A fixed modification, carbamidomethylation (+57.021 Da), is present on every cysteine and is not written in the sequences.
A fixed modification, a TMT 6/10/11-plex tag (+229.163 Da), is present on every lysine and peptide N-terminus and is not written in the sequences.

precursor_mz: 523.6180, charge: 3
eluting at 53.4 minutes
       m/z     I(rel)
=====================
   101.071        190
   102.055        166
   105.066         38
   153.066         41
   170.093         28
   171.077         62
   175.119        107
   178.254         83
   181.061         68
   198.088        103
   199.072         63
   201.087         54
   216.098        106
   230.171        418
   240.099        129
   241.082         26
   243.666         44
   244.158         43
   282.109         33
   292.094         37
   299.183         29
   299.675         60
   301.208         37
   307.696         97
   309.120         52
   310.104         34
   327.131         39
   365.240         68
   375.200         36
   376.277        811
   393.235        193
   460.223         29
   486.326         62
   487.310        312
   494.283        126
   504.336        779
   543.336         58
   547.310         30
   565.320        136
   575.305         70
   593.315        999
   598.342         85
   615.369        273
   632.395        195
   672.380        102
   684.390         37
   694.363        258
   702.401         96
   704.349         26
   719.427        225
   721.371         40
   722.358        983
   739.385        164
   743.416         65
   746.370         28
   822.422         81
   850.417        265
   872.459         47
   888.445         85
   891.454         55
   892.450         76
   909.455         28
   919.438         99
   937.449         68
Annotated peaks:
376.277,y1 +K
504.336,y2 +Q
632.395,y3 +Q
719.427,y4 +S
393.235,b1 +Y
593.315,b3 +EA
722.358,b4 +E
850.417,b5 +Q
937.449,b6 +S
486.326,y2-18
487.310,y2-17
244.158,y2-17^2
615.369,y3-17
702.401,y4-17
575.305,b3-18
704.349,b4-18
919.438,b6-18
365.240,a1
494.283,a2
565.320,a3
694.363,a4
822.422,a5
909.455,a6
198.088,internal QS-18
201.087,internal EA
216.098,internal QS
101.071,imm. Q
102.055,imm. E
230.171,cleaved tag
First choice: YEAEQSQQK (0.99)
PTMs: only the fixed ones; Chemical formula: C62[13C]8H111N15[15N]2O23; Precursor mass error: +4.7 ppm; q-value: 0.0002; Protein match: Primosome, DnaD subunit (Dhaf_2786, B8FX91); Location: 123-131; Measured neutral mass: 1567.832 Da; Residues whose order the peaks leave open: E2-A3

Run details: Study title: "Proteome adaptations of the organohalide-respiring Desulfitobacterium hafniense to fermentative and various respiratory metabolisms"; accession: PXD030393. The sample was obtained from Desulfitobacterium hafniense DCB-2. Sample conditions: strain: DCB-2; material: cells; extract: OFF-Gel peptide fraction; fraction: 02. enzyme=trypsin. These are HCD spectra acquired on Orbitrap Fusion Lumos.